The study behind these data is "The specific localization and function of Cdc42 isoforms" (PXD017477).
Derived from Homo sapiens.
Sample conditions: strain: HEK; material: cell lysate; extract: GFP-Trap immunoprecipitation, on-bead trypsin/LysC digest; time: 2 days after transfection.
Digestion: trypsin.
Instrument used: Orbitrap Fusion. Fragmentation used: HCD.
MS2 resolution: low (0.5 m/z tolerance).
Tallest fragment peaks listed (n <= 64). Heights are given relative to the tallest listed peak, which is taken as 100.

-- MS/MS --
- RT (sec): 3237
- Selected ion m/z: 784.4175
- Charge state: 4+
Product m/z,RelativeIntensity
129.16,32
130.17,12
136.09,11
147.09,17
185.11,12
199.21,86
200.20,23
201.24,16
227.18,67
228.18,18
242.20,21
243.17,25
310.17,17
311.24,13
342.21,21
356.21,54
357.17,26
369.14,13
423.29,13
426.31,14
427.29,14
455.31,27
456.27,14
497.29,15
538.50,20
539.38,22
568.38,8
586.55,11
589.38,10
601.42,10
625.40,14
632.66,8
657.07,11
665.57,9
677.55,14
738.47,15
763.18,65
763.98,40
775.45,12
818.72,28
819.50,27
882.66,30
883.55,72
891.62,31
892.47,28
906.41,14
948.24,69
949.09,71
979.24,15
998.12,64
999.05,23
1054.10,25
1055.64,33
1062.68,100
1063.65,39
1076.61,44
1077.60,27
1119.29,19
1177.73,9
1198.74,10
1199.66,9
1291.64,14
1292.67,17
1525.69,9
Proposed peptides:
1. QR[Deamidated]HELLLGAGSGPGAGQQQATPGALLQAGPPR | very weak, 35%
2. anything else | moderate, 65%
Peaks accounted for: 369.14 [y3]; 185.11 [y3²⁺]; 426.31 [y4]; 497.29 [y5]; 625.40 [y6]; 738.47 [y7]; 1177.73 [y12]; 589.38 [y12²⁺]; 1292.67 [y28²⁺]; 423.29 [b3]; 891.62 [b7]; 1076.61 [y11 or b10]